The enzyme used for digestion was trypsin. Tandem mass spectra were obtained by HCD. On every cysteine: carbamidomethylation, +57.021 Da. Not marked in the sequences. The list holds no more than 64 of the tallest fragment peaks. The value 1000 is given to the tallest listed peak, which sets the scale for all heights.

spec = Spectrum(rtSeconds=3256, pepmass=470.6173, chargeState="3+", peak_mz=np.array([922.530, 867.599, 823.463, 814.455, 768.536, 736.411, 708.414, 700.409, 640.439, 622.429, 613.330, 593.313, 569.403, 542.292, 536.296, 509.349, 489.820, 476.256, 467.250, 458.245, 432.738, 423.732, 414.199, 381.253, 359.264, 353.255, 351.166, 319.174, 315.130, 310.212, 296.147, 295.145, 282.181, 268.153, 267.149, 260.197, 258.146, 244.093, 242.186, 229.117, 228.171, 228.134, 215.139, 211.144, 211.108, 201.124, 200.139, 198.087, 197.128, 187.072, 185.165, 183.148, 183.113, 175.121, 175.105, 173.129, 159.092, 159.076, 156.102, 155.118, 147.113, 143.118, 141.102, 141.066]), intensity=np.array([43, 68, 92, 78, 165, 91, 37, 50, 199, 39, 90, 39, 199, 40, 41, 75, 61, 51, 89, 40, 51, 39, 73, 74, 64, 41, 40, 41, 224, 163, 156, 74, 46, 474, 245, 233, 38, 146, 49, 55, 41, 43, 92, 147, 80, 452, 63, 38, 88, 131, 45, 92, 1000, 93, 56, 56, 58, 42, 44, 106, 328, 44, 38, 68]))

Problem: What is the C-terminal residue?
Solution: Lysine, K.

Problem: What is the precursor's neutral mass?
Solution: 1408.830 Da, where the mass equals 3 times (m/z − 1.00728).

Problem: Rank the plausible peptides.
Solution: EVADQVKAPLVLK, 0.99

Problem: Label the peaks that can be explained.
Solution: 201.124 a2, 147.113 y1, 260.197 y2, 315.130 ADQ internal, 569.403 y5, 640.439 y6, 768.536 y7, 310.212 PLV internal, 211.108 b2-H2O, 414.199 VADQ internal, 867.599 y8, 359.264 y3, 489.820 y9-NH3++, 229.117 b2, 242.186 y2-H2O, 282.181 APL internal

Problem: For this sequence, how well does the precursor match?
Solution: Theory gives m/z 470.6169; the error is then +0.8 ppm.

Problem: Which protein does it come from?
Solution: protein deglycase (PARK7, F6WPB4), residues 195 to 207.